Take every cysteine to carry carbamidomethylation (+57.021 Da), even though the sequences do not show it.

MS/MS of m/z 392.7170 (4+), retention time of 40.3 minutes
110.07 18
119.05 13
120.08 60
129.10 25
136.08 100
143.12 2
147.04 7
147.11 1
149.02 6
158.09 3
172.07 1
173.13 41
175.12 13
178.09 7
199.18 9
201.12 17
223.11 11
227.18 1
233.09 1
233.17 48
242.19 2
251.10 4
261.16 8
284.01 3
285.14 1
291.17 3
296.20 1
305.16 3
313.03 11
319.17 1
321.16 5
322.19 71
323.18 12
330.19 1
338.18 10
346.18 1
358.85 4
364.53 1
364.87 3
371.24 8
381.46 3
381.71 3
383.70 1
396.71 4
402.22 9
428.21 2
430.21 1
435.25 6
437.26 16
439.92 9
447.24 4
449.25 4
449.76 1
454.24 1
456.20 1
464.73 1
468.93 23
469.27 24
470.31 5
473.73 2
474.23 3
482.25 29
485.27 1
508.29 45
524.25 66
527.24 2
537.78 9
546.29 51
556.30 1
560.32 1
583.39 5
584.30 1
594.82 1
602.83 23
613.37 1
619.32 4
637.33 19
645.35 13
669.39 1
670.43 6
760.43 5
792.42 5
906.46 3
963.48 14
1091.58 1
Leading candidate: YSLIKGNFHAVYR
Match confidence: confident, 99%
Modified residues: none; Chemical formula: C74H110N20O18; Calculated mass: 1566.8307 Da; Cleavages seen: 12 of 12; Observed mass: 1566.839 Da; Residues whose order the peaks leave open: none
Peak assignments: 110.07 immonium H; 120.08 immonium F; 136.08 immonium Y; 158.09 y1-NH3; 172.07 int GN; 173.13 int SL-CO; 175.12 y1; 199.18 int LI-CO; 201.12 int SL; 223.11 a2; 227.18 int LI; 233.09 b2-H2O; 242.19 int IK; 251.10 b2; 285.14 int FH; 321.16 y2-NH3; 323.18 y5^2; 338.18 y2; 346.18 b3-H2O; 364.53 y9^3; 396.71 y6^2; 402.22 y10^3; 437.26 y3; 439.92 y11^3; 447.24 int KGNF; 456.20 int GNFH; 468.93 y12^3; 469.27 y12^3 iso1; 473.73 y8-NH3^2; 474.23 y8-NH3^2 iso1; 482.25 y8^2; 508.29 y4; 537.78 y9-NH3^2; 546.29 y9^2; 602.83 y10^2; 645.35 y5; 792.42 y6; 906.46 y7; 963.48 y8; 1091.58 y9

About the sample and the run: Organism: Homo sapiens. For digestion, trypsin was used. Peptides were fragmented with HCD.